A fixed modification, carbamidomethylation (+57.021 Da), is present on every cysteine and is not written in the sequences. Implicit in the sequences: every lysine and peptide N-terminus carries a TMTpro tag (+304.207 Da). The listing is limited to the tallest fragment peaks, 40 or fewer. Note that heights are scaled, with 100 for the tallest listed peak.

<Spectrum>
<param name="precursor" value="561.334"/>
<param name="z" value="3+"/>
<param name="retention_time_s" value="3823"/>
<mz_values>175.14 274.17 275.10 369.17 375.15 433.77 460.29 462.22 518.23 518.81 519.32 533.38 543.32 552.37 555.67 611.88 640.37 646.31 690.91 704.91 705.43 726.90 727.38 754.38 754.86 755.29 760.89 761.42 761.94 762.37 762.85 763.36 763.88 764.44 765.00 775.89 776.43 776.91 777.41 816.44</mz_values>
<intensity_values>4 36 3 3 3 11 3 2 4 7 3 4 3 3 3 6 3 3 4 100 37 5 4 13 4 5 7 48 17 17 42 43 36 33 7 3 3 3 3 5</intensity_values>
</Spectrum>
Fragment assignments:
| m/z | ion |
|---|---|
| 175.14 | y1 |
| 274.17 | y2 |
| 460.29 | y4 |
| 646.31 | y5 |
| 816.44 | y7 |
| 433.77 | b2 2+ |
| 518.81 | b4 2+ |
| 611.88 | b5 2+ |
| 640.37 | b6 2+ |
| 704.91 | b7 2+ |
| 754.38 | b8 2+ |
Plausible peptides:
  KEGIWGEVR	very high
Formula: C64[13C]14H126N16[15N]4O20
Theoretical neutral mass: 1680.9808 Da
Bond coverage: 6 of 8

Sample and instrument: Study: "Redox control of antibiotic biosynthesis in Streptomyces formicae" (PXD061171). Organism: Streptomyces formicae. Experimental condition: material: whole-cell biomass; medium: SFM agar; time: 5 days growth. Proteolysis: trypsin. The instrument in this experiment was Orbitrap Eclipse; ions were fragmented by CID. Fragments were measured at unit resolution, so match them within 0.5 m/z.